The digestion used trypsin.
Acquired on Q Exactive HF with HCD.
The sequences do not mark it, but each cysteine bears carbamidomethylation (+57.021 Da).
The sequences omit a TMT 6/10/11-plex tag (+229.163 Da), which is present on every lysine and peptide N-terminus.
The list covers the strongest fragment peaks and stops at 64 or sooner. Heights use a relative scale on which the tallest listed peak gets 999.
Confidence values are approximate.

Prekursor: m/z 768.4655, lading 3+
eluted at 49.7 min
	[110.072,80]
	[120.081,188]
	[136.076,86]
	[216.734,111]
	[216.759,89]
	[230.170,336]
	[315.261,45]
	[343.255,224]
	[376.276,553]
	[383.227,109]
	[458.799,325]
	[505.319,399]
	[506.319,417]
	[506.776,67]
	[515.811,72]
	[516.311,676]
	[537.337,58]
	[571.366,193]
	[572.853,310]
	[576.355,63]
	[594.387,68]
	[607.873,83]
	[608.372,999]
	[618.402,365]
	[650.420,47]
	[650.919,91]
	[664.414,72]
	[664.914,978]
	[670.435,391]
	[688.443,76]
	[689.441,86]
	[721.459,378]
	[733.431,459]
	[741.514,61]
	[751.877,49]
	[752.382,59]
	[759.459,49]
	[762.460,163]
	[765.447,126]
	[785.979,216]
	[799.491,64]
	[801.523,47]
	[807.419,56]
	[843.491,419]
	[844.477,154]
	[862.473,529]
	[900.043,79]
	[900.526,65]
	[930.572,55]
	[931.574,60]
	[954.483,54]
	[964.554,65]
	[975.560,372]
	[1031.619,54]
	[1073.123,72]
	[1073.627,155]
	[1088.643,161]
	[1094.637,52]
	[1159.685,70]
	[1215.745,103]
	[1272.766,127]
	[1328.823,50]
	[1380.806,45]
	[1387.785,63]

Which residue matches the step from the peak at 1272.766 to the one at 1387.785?
The difference is 115.019, which corresponds to aspartate (D), residue mass 115.027.

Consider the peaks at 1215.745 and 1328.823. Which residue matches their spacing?
Taking the difference yields 113.078, in agreement with leucine or isoleucine (L/I), residue mass 113.084.

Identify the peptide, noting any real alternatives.
TKLDDLALLEDLEK
P(correct): 99%
Not ruled out: -

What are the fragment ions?
230.170 is tag ion, 376.276 is y1, 458.799 is b4++, 505.319 is y2, 516.311 is b5++, 572.853 is b6++, 608.372 is b7++, 618.402 is y3, 664.914 is b8++, 721.459 is b9++, 733.431 is y4, 762.460 is precursor-H2O+++, 785.979 is b10++, 843.491 is b11++, 862.473 is y5, 900.043 is b12++, 964.554 is b13++, 975.560 is y6, 1031.619 is b5, 1088.643 is y7, 1159.685 is y8, 1215.745 is b7, 1272.766 is y9, 1328.823 is b8, 1387.785 is y10

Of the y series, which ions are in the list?
y1, y2, y3, y4, y5, y6, y7, y8, y9 and y10.

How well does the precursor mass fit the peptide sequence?
That is an error of +6.2 ppm, since the calculated m/z is 768.4607.